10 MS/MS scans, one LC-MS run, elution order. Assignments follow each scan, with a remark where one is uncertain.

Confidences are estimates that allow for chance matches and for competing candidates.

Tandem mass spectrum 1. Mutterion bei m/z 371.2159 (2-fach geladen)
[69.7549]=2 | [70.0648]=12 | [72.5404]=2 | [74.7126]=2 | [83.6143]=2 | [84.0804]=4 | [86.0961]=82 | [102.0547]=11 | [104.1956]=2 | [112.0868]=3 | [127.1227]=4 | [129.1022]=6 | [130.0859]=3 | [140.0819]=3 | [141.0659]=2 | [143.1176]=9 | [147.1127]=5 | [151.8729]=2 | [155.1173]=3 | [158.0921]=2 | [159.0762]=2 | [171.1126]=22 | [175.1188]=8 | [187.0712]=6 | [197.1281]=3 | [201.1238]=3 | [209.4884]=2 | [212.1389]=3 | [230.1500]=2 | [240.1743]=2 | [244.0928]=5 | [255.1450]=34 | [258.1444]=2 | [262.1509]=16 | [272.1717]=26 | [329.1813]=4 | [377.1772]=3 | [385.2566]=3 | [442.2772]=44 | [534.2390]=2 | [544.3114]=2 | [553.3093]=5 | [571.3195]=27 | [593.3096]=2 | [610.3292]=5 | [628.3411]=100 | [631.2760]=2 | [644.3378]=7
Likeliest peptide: LGEGLPR
Certainty: 0.99
Modified residues: none; Calculated mass: 740.4181 Da; Precursor error: -1.1 ppm
Fragment ions: 628.3411 y6, 86.0961 Imm-L/I, 442.2772 y4, 255.1450 y2-NH3, 571.3195 y5, 272.1717 y2, 171.1126 b2, 70.0648 Imm-P, 102.0547 Imm-E, 143.1176 a2, 175.1188 y1, 187.0712 internal GE, 244.0928 internal GEG, 610.3292 y6-H2O, 553.3093 y5-H2O, 385.2566 y3, 112.0868 Imm-R-NH3, 158.0921 y1-NH3, 159.0762 internal GE-CO

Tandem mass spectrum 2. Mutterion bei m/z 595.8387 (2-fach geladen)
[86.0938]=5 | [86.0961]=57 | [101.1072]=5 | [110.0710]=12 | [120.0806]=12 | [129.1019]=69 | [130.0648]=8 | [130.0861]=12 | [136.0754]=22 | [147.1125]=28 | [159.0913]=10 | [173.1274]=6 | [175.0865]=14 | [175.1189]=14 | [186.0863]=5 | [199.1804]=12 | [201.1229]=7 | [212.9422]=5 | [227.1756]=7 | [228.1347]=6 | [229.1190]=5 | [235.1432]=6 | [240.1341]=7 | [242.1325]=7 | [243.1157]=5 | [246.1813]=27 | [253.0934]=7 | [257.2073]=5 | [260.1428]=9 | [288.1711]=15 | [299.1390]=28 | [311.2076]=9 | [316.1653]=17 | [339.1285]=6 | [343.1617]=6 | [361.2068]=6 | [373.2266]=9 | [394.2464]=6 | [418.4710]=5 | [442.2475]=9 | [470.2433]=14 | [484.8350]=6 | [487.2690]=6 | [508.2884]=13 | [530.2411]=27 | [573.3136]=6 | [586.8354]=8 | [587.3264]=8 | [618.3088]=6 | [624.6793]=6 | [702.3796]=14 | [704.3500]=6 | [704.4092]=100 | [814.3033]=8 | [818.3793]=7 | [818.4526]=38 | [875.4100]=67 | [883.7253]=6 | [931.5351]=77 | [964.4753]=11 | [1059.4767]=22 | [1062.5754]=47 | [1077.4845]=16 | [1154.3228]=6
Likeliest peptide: KMLNPVGYLR
Certainty: 0.99
Modified residues: none; Calculated mass: 1189.6641 Da; Precursor error: -1.1 ppm
Fragment ions: 704.4092 y6, 931.5351 y8, 86.0961 Imm-L/I, 1062.5754 y9, 818.4526 y7, 136.0754 Imm-Y, 470.2433 b4-NH3, 175.1189 y1, 508.2884 y4, 373.2266 b3, 260.1428 b2, 586.8354 prec-H2O++, 587.3264 prec-NH3++, 242.1325 b2-H2O, 228.1347 internal LN, 487.2690 b4, 243.1157 b2-NH3, 101.1072 a1

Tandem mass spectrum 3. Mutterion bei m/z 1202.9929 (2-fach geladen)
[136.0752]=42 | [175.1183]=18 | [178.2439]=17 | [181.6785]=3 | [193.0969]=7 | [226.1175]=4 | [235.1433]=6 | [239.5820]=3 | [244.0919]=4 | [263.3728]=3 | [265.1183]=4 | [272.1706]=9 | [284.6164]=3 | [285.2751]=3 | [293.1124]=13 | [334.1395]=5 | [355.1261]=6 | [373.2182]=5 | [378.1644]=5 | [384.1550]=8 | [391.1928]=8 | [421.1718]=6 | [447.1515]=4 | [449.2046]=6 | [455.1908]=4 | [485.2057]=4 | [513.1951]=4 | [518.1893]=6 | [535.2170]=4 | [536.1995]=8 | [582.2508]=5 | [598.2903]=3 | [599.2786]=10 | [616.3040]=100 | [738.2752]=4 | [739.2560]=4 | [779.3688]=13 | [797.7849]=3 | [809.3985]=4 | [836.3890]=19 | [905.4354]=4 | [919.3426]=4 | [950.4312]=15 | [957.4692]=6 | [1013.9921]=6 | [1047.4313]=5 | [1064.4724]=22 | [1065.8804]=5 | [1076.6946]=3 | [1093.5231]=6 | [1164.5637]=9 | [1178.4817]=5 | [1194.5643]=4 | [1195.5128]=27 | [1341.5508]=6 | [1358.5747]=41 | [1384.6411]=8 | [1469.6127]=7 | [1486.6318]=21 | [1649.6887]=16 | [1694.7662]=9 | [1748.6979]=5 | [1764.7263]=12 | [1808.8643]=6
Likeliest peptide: GYYEQDYQYMNNGYPQTDR
Certainty: 0.99
Modified residues: none; Calculated mass: 2403.9702 Da; Precursor error: +0.4 ppm
Fragment ions: 616.3040 y5, 136.0752 Imm-Y, 1358.5747 y11, 1195.5128 y10, 1064.4724 y9, 1486.6318 y12, 836.3890 y7, 175.1183 y1, 1649.6887 y13, 950.4312 y8, 779.3688 y6, 293.1124 internal YE, 1764.7263 y14, 599.2786 y5-NH3, 391.1928 y3, 536.1995 internal YEQD, 384.1550 b3, 1469.6127 y12-NH3, 193.0969 a2, 421.1718 internal YEQ, 1341.5508 y11-NH3, 1178.4817 y10-NH3, 919.3426 b7, 739.2560 b6-NH3, 265.1183 internal YE-CO, 738.2752 b6-H2O, 455.1908 internal YQY, 513.1951 b4, 244.0919 internal QD, 226.1175 internal PQ, 535.2170 internal QDYQ, 598.2903 y5-H2O

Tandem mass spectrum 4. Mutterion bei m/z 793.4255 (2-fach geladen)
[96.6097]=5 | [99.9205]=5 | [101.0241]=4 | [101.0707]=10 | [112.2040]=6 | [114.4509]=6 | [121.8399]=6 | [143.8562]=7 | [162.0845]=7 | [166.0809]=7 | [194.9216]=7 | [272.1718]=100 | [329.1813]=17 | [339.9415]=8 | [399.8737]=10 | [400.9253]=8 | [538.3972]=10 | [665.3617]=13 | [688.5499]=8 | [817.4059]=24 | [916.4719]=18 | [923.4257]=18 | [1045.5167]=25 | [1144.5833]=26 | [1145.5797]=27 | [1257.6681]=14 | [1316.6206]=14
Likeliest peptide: ISQIVEVEDTPSIR
Certainty: 0.90
Modified residues: none; Calculated mass: 1584.8359 Da; Precursor error: +0.3 ppm
Fragment ions: 1145.5797 y10 13C, 1144.5833 y10, 1045.5167 y9, 817.4059 y7, 916.4719 y8, 329.1813 b3, 1257.6681 y11, 101.0707 Imm-Q

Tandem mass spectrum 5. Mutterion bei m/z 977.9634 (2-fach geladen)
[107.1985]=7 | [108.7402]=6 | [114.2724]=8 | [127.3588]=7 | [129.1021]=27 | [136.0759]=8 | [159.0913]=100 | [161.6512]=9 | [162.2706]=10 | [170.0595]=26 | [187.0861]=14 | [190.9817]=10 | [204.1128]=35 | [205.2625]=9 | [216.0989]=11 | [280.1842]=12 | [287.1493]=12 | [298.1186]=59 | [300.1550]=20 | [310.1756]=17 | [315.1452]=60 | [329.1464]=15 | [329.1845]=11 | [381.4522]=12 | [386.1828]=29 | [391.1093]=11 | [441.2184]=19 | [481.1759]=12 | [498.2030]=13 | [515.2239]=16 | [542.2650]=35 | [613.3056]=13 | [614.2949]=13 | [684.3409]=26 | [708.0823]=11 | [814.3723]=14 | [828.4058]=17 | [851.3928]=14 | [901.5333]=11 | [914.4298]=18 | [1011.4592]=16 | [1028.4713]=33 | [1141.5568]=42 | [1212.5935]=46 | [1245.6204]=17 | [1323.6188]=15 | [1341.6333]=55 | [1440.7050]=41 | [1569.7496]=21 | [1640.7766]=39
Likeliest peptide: WQAEVEALNTEAATMYK
Certainty: 0.99
Modified residues: none; Calculated mass: 1953.9142 Da; Precursor error: -1.0 ppm
Fragment ions: 159.0913 Imm-W, 315.1452 b2, 298.1186 b2-NH3, 1341.6333 y12, 1212.5935 y11, 1141.5568 y10, 1440.7050 y13, 1640.7766 y15, 542.2650 y4, 1028.4713 y9, 386.1828 b3, 129.1021 y1-H2O, 684.3409 y6, 1569.7496 y14, 300.1550 internal AEV, 441.2184 y3, 914.4298 y8, 310.1756 y2, 515.2239 b4, 1323.6188 y12-H2O, 329.1464 internal QAE, 814.3723 b7, 498.2030 b4-NH3, 614.2949 b5, 613.3056 y5, 287.1493 a2, 329.1845 internal LNT, 216.0989 internal NT, 136.0759 Imm-Y

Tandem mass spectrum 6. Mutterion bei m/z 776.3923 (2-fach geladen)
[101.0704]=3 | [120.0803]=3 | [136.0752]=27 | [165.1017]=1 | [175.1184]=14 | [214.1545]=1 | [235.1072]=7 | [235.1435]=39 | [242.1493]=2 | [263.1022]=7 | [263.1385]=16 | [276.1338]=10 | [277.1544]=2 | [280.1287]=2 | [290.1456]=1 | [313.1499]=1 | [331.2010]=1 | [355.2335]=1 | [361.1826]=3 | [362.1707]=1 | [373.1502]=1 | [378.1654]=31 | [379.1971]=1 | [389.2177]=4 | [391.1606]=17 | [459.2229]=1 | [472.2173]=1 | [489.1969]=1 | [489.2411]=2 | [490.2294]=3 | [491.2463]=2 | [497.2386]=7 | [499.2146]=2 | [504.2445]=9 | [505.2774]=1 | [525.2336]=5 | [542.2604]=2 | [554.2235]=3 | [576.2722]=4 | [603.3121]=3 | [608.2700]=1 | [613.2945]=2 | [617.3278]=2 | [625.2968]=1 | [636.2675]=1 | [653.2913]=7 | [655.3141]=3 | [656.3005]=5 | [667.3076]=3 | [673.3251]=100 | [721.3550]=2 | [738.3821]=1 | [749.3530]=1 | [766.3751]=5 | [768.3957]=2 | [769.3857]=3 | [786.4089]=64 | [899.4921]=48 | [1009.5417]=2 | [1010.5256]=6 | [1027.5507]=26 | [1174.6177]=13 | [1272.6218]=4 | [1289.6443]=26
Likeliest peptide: YVDFQILPSQADR
Certainty: 0.99
Modified residues: none; Calculated mass: 1550.7729 Da; Precursor error: -1.8 ppm
Fragment ions: 673.3251 y6, 786.4089 y7, 899.4921 y8, 235.1435 a2, 378.1654 b3, 136.0752 Imm-Y, 1027.5507 y9, 1289.6443 y11, 391.1606 internal DFQ, 263.1385 b2, 175.1184 y1, 1174.6177 y10, 276.1338 internal FQ, 504.2445 internal DFQI, 263.1022 internal DF, 235.1072 internal DF-CO, 653.2913 b5, 497.2386 a4, 1010.5256 y9-NH3, 766.3751 b6, 656.3005 y6-NH3, 525.2336 b4, 389.2177 internal FQI, 576.2722 y5, 1272.6218 y11-NH3, 101.0704 Imm-Q, 120.0803 Imm-F, 490.2294 internal VDFQ, 769.3857 y7-NH3, 361.1826 y3, 655.3141 y6-H2O, 768.3957 y7-H2O, 1009.5417 y9-H2O, 242.1493 internal QI, 489.2411 y4, 499.2146 internal PSQAD, 290.1456 y2, 636.2675 b5-NH3, 214.1545 internal QI-CO, 738.3821 a6, 472.2173 y4-NH3, 355.2335 internal QIL, 625.2968 a5, 749.3530 b6-NH3, 362.1707 internal VDF, 505.2774 y9-H2O++, 313.1499 internal PSQ

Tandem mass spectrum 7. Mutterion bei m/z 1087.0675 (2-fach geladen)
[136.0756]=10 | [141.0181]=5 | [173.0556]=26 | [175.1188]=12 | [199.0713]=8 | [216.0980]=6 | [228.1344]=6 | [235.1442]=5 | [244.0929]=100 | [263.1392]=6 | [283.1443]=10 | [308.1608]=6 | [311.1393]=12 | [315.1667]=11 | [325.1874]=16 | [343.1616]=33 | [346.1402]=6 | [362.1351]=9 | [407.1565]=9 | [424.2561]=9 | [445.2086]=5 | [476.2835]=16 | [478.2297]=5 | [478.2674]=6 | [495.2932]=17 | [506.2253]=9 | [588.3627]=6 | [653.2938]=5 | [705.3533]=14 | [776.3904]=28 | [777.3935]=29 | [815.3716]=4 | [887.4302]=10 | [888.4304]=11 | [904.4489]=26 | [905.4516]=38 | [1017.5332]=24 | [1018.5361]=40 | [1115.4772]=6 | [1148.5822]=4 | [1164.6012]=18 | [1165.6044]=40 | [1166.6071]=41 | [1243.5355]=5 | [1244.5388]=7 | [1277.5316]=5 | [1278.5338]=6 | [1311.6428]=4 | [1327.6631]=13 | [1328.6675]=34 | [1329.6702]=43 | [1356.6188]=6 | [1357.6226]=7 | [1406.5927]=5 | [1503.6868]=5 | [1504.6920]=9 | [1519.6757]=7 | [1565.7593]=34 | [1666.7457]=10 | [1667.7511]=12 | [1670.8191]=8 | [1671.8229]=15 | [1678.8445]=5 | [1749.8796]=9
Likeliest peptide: NPIVALPETFSDVSDRWVK
Certainty: 0.85
Modified residues: none; Calculated mass: 2172.1215 Da; Precursor error: -0.5 ppm
Fragment ions: 1565.7593 y13, 495.2932 b5, 325.1874 b3, 424.2561 b4, 1749.8796 y15, 478.2674 b5-NH3, 588.3627 y4, 308.1608 b3-NH3, 1678.8445 y14

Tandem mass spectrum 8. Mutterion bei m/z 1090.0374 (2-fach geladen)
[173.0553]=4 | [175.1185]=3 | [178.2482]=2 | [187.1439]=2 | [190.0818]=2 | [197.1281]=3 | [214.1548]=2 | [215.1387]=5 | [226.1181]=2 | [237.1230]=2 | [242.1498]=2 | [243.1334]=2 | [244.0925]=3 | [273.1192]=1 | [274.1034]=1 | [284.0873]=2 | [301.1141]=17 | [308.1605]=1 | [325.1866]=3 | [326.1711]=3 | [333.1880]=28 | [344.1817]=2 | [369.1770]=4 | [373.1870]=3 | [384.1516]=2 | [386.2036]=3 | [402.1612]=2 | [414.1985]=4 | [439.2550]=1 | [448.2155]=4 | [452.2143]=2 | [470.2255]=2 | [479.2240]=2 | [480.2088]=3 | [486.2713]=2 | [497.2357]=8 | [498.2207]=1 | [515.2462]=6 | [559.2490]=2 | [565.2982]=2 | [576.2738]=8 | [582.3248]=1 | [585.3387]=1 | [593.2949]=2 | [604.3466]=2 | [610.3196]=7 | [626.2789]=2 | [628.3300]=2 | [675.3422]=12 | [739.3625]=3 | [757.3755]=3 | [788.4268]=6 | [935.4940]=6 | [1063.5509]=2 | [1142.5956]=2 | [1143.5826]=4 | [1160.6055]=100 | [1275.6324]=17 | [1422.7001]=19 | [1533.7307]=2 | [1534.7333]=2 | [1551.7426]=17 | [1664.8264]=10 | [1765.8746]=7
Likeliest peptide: GDQLTLEFDPQFIVQDGTR
Certainty: 0.99
Modified residues: none; Calculated mass: 2178.0593 Da; Precursor error: +0.4 ppm
Fragment ions: 1160.6055 y10, 333.1880 y3, 1422.7001 y12, 301.1141 b3, 1275.6324 y11, 1551.7426 y13, 675.3422 y6, 1664.8264 y14, 497.2357 b5-H2O, 576.2738 y5, 610.3196 b6-H2O, 1765.8746 y15, 788.4268 y7, 515.2462 b5, 935.4940 y8, 215.1387 internal LT, 414.1985 b4, 1143.5826 y10-NH3, 173.0553 b2, 448.2155 y4, 244.0925 internal DQ, 757.3755 b7, 739.3625 b7-H2O, 373.1870 internal PQF, 386.2036 a4, 326.1711 internal TLE-H2O, 175.1185 y1, 197.1281 internal LT-H2O, 187.1439 internal LT-CO, 242.1498 internal QL, 1534.7333 y13-H2O 13C, 628.3300 b6, 226.1181 internal PQ, 284.0873 b3-NH3, 243.1334 internal LE, 402.1612 internal QDGT, 1533.7307 y13-H2O, 1142.5956 y10-H2O, 1063.5509 y9, 559.2490 y5-NH3, 486.2713 internal PQFI, 344.1817 internal TLE, 214.1548 internal QL-CO, 274.1034 internal DGT, 585.3387 internal PQFIV, 273.1192 a3, 498.2207 b5-NH3

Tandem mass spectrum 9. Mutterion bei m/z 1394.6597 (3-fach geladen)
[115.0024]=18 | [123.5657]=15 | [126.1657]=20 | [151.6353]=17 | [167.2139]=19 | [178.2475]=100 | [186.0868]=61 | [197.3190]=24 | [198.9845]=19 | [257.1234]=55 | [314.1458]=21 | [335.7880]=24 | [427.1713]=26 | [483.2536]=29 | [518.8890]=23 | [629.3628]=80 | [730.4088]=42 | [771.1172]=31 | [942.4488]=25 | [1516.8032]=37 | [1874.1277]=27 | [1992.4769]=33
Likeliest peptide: NAAGQPTGEGQVFM[+15.9949]NYDNTNELGQIVDMVTQLTPEQKK
Certainty: 0.50
Close rivals: NAAGQPTGEGQVFMNYDNTNELGQIVDM[+15.9949]VTQLTPEQKK (prob. 0.10)
These differ only in where the modification sits.
Fragment ions, taking the likeliest candidate: 629.3628 y5, 186.0868 b2, 257.1234 b3, 730.4088 y6, 1516.8032 y13, 483.2536 internal PEQK, 314.1458 b4

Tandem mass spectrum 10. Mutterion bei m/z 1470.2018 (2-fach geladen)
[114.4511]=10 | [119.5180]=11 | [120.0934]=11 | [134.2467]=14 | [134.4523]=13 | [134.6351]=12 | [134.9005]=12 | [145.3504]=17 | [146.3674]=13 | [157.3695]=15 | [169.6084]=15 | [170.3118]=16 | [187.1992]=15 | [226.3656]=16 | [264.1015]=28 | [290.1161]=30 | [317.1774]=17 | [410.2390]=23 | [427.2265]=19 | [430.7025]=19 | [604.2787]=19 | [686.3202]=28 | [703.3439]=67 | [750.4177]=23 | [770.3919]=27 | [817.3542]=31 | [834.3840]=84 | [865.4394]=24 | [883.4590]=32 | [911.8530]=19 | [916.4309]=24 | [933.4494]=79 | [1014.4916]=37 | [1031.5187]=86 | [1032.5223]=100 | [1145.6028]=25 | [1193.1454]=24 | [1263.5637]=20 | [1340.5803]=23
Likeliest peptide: AAM[+15.9949]VSNLMVVLC[+57.0215]SESATQPVVNSGTLNM
Certainty: 0.90
Modified residues: oxidation on M3 and carbamidomethylation on C12; Calculated mass: 2938.3908 Da; Precursor error: -0.6 ppm
Fragment ions: 1032.5223 b10, 1031.5187 y10, 834.3840 b8, 933.4494 b9, 703.3439 b7, 817.3542 b8-NH3, 290.1161 b3, 264.1015 y2, 686.3202 b7-NH3, 1145.6028 b11, 916.4309 b9-NH3, 410.2390 internal PVVN, 604.2787 y6-H2O

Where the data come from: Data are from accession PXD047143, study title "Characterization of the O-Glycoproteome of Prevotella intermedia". The sample analysed here came from Prevotella intermedia ATCC 25611 = DSM 20706. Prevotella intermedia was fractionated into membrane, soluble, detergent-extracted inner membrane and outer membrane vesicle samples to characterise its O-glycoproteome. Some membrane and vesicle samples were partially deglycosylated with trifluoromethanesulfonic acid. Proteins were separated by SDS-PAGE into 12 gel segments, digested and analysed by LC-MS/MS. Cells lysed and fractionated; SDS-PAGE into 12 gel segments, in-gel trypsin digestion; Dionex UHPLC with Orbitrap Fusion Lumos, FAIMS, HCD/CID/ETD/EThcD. Sample conditions: strain: ATCC 25611. Digestion enzyme: trypsin. Instrument for these spectra: Orbitrap Fusion Lumos.